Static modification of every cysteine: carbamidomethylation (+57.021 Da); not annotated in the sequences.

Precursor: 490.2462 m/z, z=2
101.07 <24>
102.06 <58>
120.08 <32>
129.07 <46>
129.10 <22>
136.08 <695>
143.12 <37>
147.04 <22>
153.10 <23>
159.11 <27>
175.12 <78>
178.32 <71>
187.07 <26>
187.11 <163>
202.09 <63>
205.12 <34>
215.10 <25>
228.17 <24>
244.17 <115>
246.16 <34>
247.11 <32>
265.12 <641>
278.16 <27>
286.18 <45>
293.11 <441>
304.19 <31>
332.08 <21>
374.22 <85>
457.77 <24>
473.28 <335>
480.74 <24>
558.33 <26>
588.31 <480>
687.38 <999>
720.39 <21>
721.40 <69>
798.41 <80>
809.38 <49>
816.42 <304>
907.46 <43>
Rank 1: YEVDVQAR
Estimated confidence: almost certain
Calculated mass: 978.4771 Da
Error: +0.8 ppm
Intensity explained: 82%
Cleavages seen: 7 of 7
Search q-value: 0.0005
Source protein: Protocadherin-12 (PCDH12, Q9NPG4)
Protein positions: 318-325
Protein's organism: Homo sapiens
Identified fragments:
101.07 <24> (imm. Q)
102.06 <58> (imm. E)
120.08 <32> (unassigned)
129.07 <46> (unassigned)
129.10 <22> (unassigned)
136.08 <695> (imm. Y)
143.12 <37> (unassigned)
147.04 <22> (unassigned)
153.10 <23> (unassigned)
159.11 <27> (unassigned)
175.12 <78> (y1)
178.32 <71> (unassigned)
187.07 <26> (unassigned)
187.11 <163> (internal VD-CO)
202.09 <63> (unassigned)
205.12 <34> (unassigned)
215.10 <25> (internal VD)
228.17 <24> (unassigned)
244.17 <115> (unassigned)
246.16 <34> (y2)
247.11 <32> (unassigned)
265.12 <641> (a2)
278.16 <27> (unassigned)
286.18 <45> (unassigned)
293.11 <441> (b2)
304.19 <31> (unassigned)
332.08 <21> (unassigned)
374.22 <85> (y3)
457.77 <24> (unassigned)
473.28 <335> (y4)
480.74 <24> (unassigned)
558.33 <26> (unassigned)
588.31 <480> (y5)
687.38 <999> (y6)
720.39 <21> (unassigned)
721.40 <69> (unassigned)
798.41 <80> (y7-H2O)
809.38 <49> (unassigned)
816.42 <304> (y7)
907.46 <43> (unassigned)

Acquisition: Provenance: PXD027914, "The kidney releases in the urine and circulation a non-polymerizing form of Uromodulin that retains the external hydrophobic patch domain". Organism: Homo sapiens. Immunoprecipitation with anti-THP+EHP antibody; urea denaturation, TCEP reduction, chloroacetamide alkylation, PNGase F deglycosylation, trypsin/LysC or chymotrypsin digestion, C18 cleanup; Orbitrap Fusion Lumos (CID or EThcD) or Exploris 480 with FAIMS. Sample conditions: method: Orbitrap Fusion Lumos, trypsin digest, EThcD. Protease: trypsin. Acquired with HCD fragmentation.